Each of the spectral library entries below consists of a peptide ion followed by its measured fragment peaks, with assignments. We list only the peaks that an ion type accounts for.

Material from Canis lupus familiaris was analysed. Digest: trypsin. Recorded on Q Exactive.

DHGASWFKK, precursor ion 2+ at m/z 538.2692
84.081 | 53 "immonium K-NH3"
101.108 | 4 "immonium K"
110.071 | 24 "immonium H"
120.080 | 19 "immonium F"
129.102 | 100 "y1-H2O"
130.086 | 24 "y1-NH3"
147.112 | 30 "y1"
159.091 | 11 "immonium W"
195.087 | 4 "int. HG"
225.097 | 28 "a2"
235.082 | 7 "b2-H2O"
253.092 | 74 "b2"
257.196 | 5 "y2-H2O"
274.118 | 5 "int. SW"
275.207 | 18 "y2"
276.170 | 14 "int. FK"
292.103 | 5 "b3-H2O"
310.113 | 16 "b3"
353.155 | 3 "a4"
363.139 | 3 "b4-H2O"
381.151 | 9 "b4"
402.177 | 2 "int. GASW"
422.274 | 8 "y3"
450.171 | 8 "b5-H2O"
468.182 | 8 "b5"
480.753 | 12 "y8^2"
529.262 | 8 "precursor-H2O^2"
626.263 | 6 "a6"
636.250 | 9 "b6-H2O"
654.264 | 9 "b6"
766.425 | 4 "y6"
773.336 | 3 "a7"
783.318 | 3 "b7-H2O"
801.327 | 6 "b7"
823.442 | 27 "y7"
How sure: high

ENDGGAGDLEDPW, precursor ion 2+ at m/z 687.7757
101.071 | 3 "int. GA-CO"
102.055 | 5 "a1"
129.066 | 3 "int. GA"
159.091 | 21 "immonium W"
185.092 | 9 "int. DP-CO"
201.123 | 5 "int. DL-CO"
205.097 | 14 "y1"
213.086 | 8 "int. DP"
215.138 | 2 "int. LE-CO"
226.081 | 7 "b2-H2O"
227.064 | 2 "b2-NH3"
229.118 | 2 "int. DL"
230.077 | 4 "int. ND"
243.134 | 3 "int. LE"
244.092 | 5 "b2"
301.113 | 5 "int. DGGA"
302.149 | 100 "y2"
341.108 | 3 "b3-H2O"
398.127 | 7 "b4-H2O"
417.177 | 9 "y3"
455.150 | 14 "b5-H2O"
473.161 | 3 "b5"
526.188 | 5 "b6-H2O"
527.174 | 2 "b6-NH3"
583.214 | 3 "b7-H2O"
716.245 | 3 "b8"
How sure: high

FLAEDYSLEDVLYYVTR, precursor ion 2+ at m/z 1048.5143
158.091 | 6 "y1-NH3"
173.091 | 10 "int. AE-CO"
175.118 | 19 "y1"
201.086 | 18 "int. AE"
233.164 | 100 "a2"
251.102 | 10 "int. YS"
259.138 | 7 "y2-NH3"
261.158 | 59 "b2"
276.165 | 14 "y2"
279.095 | 10 "int. DY"
316.112 | 36 "int. AED"
332.197 | 31 "b3"
348.116 | 8 "int. DYS-H2O"
366.127 | 8 "int. DYS"
375.233 | 21 "y3"
429.197 | 7 "int. LAED"
440.214 | 8 "int. LYY"
491.245 | 9 "int. DVLY"
538.298 | 47 "y4"
576.269 | 9 "b5"
701.357 | 45 "y5"
814.440 | 38 "y6"
913.508 | 56 "y7"
1028.537 | 60 "y8"
1157.580 | 79 "y9"
1270.658 | 64 "y10"
1357.690 | 94 "y11"
1520.758 | 47 "y12"
1521.771 | 48 "y12 M+1"
1635.765 | 49 "y13"
1764.820 | 31 "y14"
1835.872 | 29 "y15"
How sure: high